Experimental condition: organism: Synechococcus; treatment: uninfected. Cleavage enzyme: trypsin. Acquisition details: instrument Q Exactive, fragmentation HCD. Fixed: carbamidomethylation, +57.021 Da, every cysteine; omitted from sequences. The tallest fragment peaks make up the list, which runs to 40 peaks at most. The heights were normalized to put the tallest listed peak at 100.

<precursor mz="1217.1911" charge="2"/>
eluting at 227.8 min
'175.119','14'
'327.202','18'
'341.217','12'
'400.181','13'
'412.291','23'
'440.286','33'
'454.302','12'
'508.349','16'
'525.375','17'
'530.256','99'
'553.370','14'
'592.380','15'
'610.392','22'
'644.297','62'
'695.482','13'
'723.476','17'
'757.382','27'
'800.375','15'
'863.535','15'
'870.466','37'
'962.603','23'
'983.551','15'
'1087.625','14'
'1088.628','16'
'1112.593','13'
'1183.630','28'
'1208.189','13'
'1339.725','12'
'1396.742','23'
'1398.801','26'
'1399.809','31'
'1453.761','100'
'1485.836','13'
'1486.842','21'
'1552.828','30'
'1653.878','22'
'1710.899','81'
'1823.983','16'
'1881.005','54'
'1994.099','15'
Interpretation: IGVGLLGLGTVGGGVAEILLNPEER, 99%
Calculated mass: 2432.3639 Da
Intensity explained: 84%
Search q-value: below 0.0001
Neutral mass: 2432.368 Da
Stretches of unproven order: I1-G4, G14-V15, P22-E24
Explained peaks: 175.119 is y1 | 327.202 is b4 | 341.217 is internal LLN | 412.291 is a5 | 440.286 is b5 | 454.302 is internal ILLN | 525.375 is a6 | 530.256 is y4 | 553.370 is b6 | 592.380 is b7-H2O | 610.392 is b7 | 644.297 is y5 | 695.482 is a8 | 723.476 is b8 | 757.382 is y6 | 863.535 is b10-H2O | 870.466 is y7 | 962.603 is b11-H2O | 983.551 is y8 | 1112.593 is y9 | 1183.630 is y10 | 1208.189 is prec-H2O++ | 1339.725 is y12 | 1396.742 is y13 | 1453.761 is y14 | 1552.828 is y15 | 1653.878 is y16 | 1710.899 is y17 | 1823.983 is y18 | 1881.005 is y19 | 1994.099 is y20